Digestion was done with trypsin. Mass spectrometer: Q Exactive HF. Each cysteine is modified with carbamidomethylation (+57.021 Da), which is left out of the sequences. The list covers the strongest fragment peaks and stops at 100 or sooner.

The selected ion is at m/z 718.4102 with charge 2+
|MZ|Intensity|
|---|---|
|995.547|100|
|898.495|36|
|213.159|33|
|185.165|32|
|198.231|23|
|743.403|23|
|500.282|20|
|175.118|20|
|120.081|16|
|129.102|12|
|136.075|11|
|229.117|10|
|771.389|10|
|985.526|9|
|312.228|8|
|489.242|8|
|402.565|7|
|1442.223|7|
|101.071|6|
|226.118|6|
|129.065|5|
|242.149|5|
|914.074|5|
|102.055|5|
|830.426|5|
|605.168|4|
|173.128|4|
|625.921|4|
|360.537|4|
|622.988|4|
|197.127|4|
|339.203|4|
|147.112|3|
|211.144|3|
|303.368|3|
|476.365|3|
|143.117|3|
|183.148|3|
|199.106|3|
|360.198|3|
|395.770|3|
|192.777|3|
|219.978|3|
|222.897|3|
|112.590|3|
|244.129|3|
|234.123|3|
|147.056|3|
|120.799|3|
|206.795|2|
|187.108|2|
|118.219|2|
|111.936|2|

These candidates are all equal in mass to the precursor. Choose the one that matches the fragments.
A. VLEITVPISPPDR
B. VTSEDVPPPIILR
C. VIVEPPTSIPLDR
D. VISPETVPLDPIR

C

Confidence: very high, 99%
Ions assigned: 175.118: y1 | 500.282: y4 | 898.495: y8 | 995.547: y9 | 213.159: b2 | 312.228: b3 | 185.165: a2 | 183.148: internal-IP-CO | 199.106: internal-PT | 211.144: internal-IP | 229.117: internal-VE | 102.055: imm E